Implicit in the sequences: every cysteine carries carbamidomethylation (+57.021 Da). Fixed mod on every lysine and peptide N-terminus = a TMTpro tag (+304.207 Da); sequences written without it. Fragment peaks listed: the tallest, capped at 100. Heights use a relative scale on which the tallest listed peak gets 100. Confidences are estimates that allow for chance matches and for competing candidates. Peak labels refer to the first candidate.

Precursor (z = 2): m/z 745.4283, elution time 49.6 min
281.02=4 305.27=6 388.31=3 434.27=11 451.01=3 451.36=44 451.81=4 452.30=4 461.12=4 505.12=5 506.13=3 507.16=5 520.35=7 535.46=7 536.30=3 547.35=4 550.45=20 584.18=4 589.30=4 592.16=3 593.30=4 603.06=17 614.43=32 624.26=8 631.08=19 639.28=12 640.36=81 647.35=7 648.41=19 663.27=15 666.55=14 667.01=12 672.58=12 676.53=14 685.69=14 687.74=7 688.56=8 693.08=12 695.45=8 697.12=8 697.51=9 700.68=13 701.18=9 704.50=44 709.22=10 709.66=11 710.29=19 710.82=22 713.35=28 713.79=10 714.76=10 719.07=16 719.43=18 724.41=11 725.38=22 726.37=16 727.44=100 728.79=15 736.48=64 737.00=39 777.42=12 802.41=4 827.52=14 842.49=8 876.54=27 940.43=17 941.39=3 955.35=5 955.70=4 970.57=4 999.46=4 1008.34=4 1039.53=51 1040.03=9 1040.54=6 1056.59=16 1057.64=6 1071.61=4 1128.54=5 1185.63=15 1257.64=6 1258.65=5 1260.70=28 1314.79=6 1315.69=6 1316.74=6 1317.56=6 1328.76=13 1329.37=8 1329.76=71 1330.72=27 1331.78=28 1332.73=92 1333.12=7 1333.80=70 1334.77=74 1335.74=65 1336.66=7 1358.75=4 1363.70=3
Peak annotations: 434.27 b1; 451.36 y1; 535.46 b2; 536.30 b2 isotope; 550.45 y2; 663.27 b3; 695.45 y3-H2O; 713.35 y3; 736.48 precursor-H2O^2; 777.42 b4; 827.52 y4; 940.43 b5; 941.39 b5 isotope; 955.70 y5; 1039.53 b6; 1056.59 y6; 1057.64 y6 isotope
Putative IDs:
1. ETQNYVK, almost certain
Intensity explained: 19%
Bond coverage: 6 of 6
Order taken from the database: none

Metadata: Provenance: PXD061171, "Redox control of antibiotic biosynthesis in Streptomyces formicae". Species: Streptomyces formicae. Sample details: material: whole-cell biomass; medium: SFM agar; time: 5 days growth. Proteins were subjected to digestion with trypsin. Recorded with CID fragmentation (instrument: Orbitrap Eclipse). Low-resolution MS/MS; allow 0.5 m/z on fragment masses.